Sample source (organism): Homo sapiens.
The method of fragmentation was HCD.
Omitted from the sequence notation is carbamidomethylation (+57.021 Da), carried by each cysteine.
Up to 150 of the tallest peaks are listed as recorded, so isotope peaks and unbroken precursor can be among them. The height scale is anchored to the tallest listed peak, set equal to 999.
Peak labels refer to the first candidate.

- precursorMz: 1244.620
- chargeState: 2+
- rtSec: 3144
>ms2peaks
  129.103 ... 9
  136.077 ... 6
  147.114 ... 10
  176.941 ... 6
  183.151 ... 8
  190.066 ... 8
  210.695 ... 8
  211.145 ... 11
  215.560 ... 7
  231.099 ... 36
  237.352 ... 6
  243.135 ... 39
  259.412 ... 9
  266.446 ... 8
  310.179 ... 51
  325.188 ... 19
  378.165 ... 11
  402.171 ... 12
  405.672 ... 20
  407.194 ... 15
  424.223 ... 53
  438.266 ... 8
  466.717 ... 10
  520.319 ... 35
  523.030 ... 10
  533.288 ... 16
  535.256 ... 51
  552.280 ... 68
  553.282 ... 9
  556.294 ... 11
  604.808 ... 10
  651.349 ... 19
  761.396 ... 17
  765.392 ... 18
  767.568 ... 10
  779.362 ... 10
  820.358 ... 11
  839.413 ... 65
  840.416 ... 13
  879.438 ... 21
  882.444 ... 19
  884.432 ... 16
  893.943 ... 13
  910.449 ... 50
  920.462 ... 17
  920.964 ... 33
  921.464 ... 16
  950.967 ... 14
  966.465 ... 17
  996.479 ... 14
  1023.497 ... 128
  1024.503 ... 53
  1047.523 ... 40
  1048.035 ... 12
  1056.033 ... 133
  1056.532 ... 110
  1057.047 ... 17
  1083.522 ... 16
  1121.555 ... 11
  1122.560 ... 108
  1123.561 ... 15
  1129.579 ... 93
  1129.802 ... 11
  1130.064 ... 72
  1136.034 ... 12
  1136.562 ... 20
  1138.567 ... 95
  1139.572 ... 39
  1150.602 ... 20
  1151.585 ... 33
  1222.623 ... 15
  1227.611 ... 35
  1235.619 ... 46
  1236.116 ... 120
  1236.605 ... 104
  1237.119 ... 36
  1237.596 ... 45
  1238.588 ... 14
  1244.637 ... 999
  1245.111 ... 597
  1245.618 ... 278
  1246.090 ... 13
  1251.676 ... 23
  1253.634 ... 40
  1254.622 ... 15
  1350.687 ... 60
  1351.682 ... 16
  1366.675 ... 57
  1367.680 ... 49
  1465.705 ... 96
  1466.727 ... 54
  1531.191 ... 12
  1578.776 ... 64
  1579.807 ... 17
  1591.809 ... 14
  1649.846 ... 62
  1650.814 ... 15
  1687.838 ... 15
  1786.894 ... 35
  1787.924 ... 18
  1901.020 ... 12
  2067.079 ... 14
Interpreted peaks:
129.10	y1-H2O
136.08	immonium Y
147.11	y1
183.15	PL-CO internal
211.15	PL internal
231.10	b2
310.18	y2
325.19	PLN internal
378.17	b3
407.19	y3-NH3
424.22	y3
533.29	PLNHA internal
535.26	y4-NH3
552.28	y4
553.28	y4 M+1
651.35	y5
765.39	y6
839.41	b7
840.42	b7 M+1
879.44	y7
893.94	y16^2
910.45	b8
950.97	y17^2
966.47	y8
1023.50	y9
1024.50	y9 M+1
1047.52	y19-NH3^2
1056.03	y19^2
1056.53	y19^2 M+1
1122.56	y10
1123.56	y10 M+1
1129.58	y20^2
1138.57	b10
1139.57	b10 M+1
1235.62	parent-H2O^2
1236.12	parent-NH3^2
1350.69	y12
1351.68	y12 M+1
1366.68	b12
1367.68	b12 M+1
1465.71	y13
1578.78	y14
1591.81	b15-H2O
1649.85	y15
1786.89	y16
Best hit: TEFPLNHALDLDVGSNNVQNYK (prob. 0.99)
PTMs: none | Elemental formula: C109H166N30O37 | Calculated monoisotopic mass: 2487.2030 Da | Bond coverage: 18 of 21 | Source protein: Protocadherin beta-16 (PCDHB16, Q9NRJ7) | Position in protein: 150-171 | Organism: Homo sapiens | Order not fixed by the main ion series: T1-E2, P4-L5, L11-D12